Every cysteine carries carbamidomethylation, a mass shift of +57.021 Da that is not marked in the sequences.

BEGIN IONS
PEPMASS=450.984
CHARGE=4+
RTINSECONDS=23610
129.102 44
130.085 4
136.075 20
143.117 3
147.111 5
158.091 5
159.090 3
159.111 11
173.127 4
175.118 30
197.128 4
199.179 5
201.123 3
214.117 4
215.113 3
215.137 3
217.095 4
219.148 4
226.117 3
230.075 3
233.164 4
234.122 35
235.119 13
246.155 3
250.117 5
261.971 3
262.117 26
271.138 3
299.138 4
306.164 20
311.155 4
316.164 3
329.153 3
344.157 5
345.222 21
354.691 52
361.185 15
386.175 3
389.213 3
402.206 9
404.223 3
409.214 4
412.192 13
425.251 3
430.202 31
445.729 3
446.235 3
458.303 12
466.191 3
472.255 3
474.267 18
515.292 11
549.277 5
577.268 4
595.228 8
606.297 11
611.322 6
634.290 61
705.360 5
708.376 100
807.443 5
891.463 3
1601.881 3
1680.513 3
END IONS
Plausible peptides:
1. RDGTFGVNFVPHELGR | 99%
PTMs: none
Explained intensity: 69%
Backbone bonds with an ion: 10 of 15
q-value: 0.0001
Protein match: Calponin-homology (CH) domain-containing protein (TRIADDRAFT_62084, B3SCS9)
Residues: 3222-3237
Residues whose order the peaks leave open: R1-G3, V7-F9, L14-G15
Assignments:
158.09 → y1-17
175.12 → y1
197.13 → int VP
214.12 → int VN
215.11 → y2-17
234.12 → int NF-28
235.12 → int PH
262.12 → int NF
271.14 → int GVN
306.16 → y5^2
329.15 → b3
345.22 → y3
354.69 → y6^2
361.19 → int VNF
402.21 → a4
404.22 → y7^2
412.19 → b4-18
430.20 → b4
474.27 → y4
549.28 → a5
577.27 → b5
606.30 → a6
611.32 → y5
634.29 → b6
708.38 → y6
807.44 → y7

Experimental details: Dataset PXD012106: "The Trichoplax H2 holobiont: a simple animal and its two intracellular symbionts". Sample organism: Trichoplax sp. H2. The sample: material: whole animals. Peptides were generated by digestion with trypsin. The spectra come from Q Exactive, and fragmentation was by HCD.